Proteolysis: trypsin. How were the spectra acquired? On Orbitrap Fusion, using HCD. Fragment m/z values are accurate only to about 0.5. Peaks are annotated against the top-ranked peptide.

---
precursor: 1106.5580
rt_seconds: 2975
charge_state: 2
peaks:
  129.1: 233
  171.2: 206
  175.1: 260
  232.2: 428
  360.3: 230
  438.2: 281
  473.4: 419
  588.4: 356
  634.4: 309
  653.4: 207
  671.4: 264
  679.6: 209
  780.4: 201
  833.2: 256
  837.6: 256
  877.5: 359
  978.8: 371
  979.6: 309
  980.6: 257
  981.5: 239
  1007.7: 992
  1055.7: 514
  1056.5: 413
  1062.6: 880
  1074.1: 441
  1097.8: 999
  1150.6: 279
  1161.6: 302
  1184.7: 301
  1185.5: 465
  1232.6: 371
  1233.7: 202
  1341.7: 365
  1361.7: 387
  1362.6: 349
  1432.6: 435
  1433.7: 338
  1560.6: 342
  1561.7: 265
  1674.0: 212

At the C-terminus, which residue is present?
R, arginine.

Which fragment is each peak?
[(175.1, "y1+ +R"), (232.2, "y2+ +G"), (360.3, "y3+ +K"), (473.4, "y4+ +I"), (588.4, "y5+ +D"), (877.5, "y8+ +SSD"), (1062.6, "y10+ +GQ"), (1161.6, "y11+ +V"), (1232.6, "y12+ +A"), (1361.7, "y13+ +E"), (1432.6, "y14+ +A"), (1560.6, "y15+ +Q"), (1674.0, "y16+ +L"), (837.6, "y16++"), (1007.7, "y19++ +GPW"), (1056.5, "y20++ +P"), (780.4, "b7+"), (1150.6, "b11+"), (634.4, "b6-H2O+"), (171.2, "a2+"), (1097.8, "prec-H2O++"), (1233.7, "y12+ isotope"), (1362.6, "y13+ isotope"), (1433.7, "y14+ isotope"), (1561.7, "y15+ isotope")]

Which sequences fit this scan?
TPGPWLQAEAVGQSSDDIKGR [0.99]